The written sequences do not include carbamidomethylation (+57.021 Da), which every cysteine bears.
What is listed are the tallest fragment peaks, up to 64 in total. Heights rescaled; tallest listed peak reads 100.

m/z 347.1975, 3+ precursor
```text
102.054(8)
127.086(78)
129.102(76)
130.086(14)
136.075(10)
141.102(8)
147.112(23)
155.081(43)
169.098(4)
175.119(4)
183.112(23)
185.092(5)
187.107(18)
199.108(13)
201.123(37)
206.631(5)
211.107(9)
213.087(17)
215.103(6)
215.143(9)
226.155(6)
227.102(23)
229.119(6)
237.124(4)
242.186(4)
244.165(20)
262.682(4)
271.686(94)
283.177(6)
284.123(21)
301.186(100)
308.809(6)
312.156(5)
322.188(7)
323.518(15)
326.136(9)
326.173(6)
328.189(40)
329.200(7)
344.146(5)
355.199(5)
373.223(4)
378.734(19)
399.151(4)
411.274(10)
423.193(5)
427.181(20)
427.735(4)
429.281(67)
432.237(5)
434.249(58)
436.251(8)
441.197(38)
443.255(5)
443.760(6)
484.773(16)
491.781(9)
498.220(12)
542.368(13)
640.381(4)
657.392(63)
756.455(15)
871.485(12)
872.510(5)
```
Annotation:
147.11  y1 +K
244.17  y2 +P
301.19  y3 +G
429.28  y4 +K
215.14  y4²⁺
542.37  y5 +I
271.69  y5²⁺
657.39  y6 +D
329.20  y6²⁺
756.46  y7 +V
378.73  y7²⁺
871.49  y8 +D
436.25  y8²⁺
484.77  y9²⁺ +P
323.52  y9³⁺
169.10  b2 +AP
284.12  b3 +D
498.22  b5 +VD
129.10  y1-H2O
130.09  y1-NH3
226.16  y2-H2O
283.18  y3-H2O
206.63  y4-NH3²⁺
427.74  y8-NH3²⁺
141.10  a2
127.09  int(GP-CO)
155.08  int(GP)
185.09  int(PD-CO)
187.11  int(DV-CO)
201.12  int(DI-CO)
213.09  int(PD)
215.10  int(DV)
229.12  int(DI)
242.19  int(IK)
312.16  int(PDV)
427.18  int(PDVD)
Putative peptide: APDVDIKGPK
How sure: 0.45
Next best: GPEVDLKGPK [0.20]; GPEVDIKGPK [0.20]

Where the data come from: The sample comes from Homo sapiens. The digesting enzyme was trypsin. Spectra were acquired by HCD fragmentation.